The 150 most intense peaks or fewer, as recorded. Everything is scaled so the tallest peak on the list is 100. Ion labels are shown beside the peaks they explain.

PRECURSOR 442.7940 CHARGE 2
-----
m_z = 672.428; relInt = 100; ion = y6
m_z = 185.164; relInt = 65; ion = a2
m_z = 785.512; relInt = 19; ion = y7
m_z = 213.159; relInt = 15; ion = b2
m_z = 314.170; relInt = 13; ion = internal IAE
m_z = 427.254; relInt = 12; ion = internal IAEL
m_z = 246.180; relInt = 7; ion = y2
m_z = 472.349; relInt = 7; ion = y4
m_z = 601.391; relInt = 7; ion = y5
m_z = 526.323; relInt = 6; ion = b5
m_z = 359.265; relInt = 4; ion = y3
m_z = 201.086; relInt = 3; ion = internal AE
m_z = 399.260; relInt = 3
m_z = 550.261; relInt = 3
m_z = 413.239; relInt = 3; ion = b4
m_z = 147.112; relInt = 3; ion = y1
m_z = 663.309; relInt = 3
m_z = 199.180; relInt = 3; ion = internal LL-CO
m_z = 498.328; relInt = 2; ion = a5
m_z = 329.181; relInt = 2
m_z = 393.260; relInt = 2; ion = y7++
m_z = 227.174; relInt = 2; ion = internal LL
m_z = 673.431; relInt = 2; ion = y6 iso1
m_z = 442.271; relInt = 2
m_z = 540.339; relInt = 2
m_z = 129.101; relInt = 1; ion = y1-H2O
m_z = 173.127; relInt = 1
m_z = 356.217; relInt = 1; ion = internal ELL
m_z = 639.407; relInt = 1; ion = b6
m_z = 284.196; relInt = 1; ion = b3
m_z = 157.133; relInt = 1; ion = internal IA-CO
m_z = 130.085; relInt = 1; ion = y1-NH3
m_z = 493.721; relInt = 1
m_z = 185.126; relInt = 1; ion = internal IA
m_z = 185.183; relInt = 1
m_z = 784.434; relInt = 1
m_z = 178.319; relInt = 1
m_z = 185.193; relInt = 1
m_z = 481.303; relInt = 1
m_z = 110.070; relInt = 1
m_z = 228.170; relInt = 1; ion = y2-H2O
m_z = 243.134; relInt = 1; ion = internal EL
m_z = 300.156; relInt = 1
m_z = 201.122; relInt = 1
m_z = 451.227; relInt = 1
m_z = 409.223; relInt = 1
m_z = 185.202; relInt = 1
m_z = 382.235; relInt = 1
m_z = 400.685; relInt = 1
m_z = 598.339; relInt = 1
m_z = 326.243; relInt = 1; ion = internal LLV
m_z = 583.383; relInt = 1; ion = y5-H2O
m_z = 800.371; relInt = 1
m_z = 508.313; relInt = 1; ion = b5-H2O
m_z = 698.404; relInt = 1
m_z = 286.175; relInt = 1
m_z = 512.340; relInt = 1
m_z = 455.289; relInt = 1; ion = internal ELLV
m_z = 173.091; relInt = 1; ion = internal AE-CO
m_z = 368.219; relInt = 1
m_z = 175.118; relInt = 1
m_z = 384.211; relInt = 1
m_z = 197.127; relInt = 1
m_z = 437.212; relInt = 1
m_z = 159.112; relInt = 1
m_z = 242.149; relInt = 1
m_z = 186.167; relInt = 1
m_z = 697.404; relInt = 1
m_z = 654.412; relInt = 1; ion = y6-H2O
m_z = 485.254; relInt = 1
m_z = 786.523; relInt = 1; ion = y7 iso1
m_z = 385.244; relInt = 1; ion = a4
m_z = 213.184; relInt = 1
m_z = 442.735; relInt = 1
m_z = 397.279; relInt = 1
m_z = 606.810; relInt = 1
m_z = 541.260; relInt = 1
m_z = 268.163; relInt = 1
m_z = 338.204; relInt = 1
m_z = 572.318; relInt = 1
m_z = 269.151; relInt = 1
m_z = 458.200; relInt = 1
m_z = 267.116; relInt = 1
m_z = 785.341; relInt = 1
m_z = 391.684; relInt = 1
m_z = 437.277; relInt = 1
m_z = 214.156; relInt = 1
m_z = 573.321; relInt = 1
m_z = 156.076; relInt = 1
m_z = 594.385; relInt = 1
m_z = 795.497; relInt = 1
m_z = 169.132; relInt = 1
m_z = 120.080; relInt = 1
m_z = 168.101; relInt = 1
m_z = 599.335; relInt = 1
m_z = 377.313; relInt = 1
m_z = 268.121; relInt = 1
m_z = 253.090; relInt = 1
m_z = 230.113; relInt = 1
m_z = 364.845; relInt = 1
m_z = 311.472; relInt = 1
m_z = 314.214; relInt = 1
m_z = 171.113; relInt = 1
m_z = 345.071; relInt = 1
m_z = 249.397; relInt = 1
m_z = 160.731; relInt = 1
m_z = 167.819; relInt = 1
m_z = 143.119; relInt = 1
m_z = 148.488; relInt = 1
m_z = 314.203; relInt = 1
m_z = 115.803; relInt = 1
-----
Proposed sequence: VIAELLVK
P(correct): 0.50
Alternatives: VLAELLVK 0.50
The I/L forms fit the peaks equally well.

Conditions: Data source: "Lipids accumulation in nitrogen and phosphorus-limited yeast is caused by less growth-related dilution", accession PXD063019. The study's record names Yarrowia lipolytica and Rhodotorula toruloides. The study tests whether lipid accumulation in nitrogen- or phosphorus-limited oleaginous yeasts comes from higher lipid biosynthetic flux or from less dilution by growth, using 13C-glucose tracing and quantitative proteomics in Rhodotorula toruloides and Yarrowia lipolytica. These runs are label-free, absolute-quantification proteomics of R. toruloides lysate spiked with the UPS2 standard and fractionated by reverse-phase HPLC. Recorded for this sample: strain: IFO0880; material: cells; method: label-free data-dependent acquisition, Orbitrap Fusion Lumos. Protease for the digest: trypsin. Precursor fragmentation: HCD.